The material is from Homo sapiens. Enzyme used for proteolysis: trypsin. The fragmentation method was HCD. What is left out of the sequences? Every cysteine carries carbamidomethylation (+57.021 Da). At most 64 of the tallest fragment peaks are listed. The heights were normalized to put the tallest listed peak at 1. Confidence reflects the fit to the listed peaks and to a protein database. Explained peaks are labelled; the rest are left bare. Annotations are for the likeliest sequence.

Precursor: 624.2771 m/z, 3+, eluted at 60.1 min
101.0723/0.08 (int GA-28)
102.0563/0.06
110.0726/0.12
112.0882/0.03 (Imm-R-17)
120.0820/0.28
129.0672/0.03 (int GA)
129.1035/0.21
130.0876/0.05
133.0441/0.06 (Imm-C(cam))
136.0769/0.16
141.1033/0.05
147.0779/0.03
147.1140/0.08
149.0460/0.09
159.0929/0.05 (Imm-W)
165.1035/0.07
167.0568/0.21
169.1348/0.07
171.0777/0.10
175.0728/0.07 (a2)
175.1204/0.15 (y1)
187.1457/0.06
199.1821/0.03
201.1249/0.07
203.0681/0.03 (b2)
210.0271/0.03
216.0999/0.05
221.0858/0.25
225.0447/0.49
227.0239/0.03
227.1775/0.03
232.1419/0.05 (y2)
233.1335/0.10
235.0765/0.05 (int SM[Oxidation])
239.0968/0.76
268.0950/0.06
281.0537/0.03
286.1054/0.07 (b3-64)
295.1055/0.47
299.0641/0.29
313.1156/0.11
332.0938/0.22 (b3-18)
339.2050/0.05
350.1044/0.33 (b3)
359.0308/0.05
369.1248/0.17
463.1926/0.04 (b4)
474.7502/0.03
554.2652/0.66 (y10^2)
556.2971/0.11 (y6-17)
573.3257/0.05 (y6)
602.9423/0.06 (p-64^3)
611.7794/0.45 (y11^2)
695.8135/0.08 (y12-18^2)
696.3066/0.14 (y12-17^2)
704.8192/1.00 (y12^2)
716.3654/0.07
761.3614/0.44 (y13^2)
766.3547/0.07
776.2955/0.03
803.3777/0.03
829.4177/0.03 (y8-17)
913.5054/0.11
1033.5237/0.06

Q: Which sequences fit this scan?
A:
1. DSM[Oxidation]IWDCTCIGAGRGR [very high]

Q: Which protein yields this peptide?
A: Fibronectin (FN1, P02751), residues 117 to 132.